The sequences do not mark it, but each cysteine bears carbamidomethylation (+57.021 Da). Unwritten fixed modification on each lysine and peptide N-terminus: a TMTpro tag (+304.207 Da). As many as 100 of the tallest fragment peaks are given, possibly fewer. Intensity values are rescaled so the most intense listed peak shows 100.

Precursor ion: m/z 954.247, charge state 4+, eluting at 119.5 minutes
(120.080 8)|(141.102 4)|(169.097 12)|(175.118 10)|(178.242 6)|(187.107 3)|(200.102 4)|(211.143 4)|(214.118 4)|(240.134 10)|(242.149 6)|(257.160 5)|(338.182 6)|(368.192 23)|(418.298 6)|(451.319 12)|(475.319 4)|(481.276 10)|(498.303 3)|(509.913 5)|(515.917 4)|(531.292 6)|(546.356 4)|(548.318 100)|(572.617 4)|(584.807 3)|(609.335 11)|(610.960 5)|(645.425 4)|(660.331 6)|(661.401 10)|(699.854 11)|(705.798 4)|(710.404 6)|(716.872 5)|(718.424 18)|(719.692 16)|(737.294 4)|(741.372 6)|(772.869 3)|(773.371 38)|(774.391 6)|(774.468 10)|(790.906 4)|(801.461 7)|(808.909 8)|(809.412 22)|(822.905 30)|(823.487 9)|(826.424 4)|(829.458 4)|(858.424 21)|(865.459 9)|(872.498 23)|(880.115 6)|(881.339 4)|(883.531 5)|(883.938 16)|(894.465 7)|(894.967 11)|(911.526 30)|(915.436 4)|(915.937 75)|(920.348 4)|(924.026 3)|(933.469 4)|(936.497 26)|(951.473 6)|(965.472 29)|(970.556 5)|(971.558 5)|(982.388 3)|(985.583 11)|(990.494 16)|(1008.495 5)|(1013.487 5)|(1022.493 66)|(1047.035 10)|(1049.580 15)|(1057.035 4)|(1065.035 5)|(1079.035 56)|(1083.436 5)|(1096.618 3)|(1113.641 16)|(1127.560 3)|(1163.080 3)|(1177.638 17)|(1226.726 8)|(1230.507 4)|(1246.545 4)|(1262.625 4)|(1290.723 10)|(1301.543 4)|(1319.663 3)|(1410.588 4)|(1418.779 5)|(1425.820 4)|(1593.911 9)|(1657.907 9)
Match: LQVEHPCTEM[Oxidation]VADVNLPAAQLQIAM[Oxidation]GIPLYR
Probability: 0.99
Formula: C161[13C]7H274N42[15N]2O50S3
Calculated monoisotopic mass: 3812.9588 Da
Protein's organism: Homo sapiens
Peak labels:
| m/z | ion |
|---|---|
| 548.318 | y4 |
| 915.937 | b13(2+) |
| 1022.493 | b15(2+) |
| 1079.035 | b16(2+) |
| 773.371 | b10(2+) |
| 911.526 | b5 |
| 822.905 | b11(2+) |
| 965.472 | b14(2+) |
| 936.497 | y8 |
| 368.192 | int PAAQ |
| 872.498 | y8-CH4SO |
| 858.424 | b12(2+) |
| 718.424 | y6 |
| 1177.638 | y10 |
| 1113.641 | y10-CH4SO |
| 1049.580 | y9 |
| 169.097 | int PA |
| 699.854 | b9(2+) |
| 609.335 | int PAAQLQ |
| 985.583 | y9-CH4SO |
| 240.134 | int PAA |
| 774.468 | b4 |
| 481.276 | int PAAQL |
| 175.118 | y1 |
| 1290.723 | y11 |
| 661.401 | y5 |
| 1593.911 | y15-CH4SO |
| 865.459 | y7 |
| 1657.907 | y15 |
| 1226.726 | y11-CH4SO |
| 801.461 | y7-CH4SO |
| 531.292 | y4-NH3 |
| 418.298 | b1 |
| 242.149 | int QL |
| 338.182 | y2 |
| 883.531 | a5 |
| 1418.779 | y12 |
| 1013.487 | b15-H2O(2+) |
| 211.143 | int LP |
| 645.425 | b3 |
| 200.102 | int AQ |
| 829.458 | y15(2+) |
| 1262.625 | b20(2+) |
| 1425.820 | y13-CH4SO |
| 546.356 | b2 |
| 214.118 | int VN |
| 141.102 | int PA-CO |
| 1163.080 | b18(2+) |
| 1127.560 | b17(2+) |
| 584.807 | b7(2+) |

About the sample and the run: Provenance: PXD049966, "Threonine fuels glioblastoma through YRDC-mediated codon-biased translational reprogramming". Source organism: Homo sapiens. Cell pellets lysed in NP-40 buffer with protease and phosphatase inhibitors; 50 µg protein trypsin-digested, TMTpro labelled, fractionated, and analysed on an Orbitrap Fusion Lumos with MS2 acquisition. Conditions of this sample: strain: GSC456; material: glioblastoma stem cells; health: glioblastoma; fraction: 04. Protease: trypsin. MS/MS on Orbitrap Fusion Lumos, fragmentation by HCD.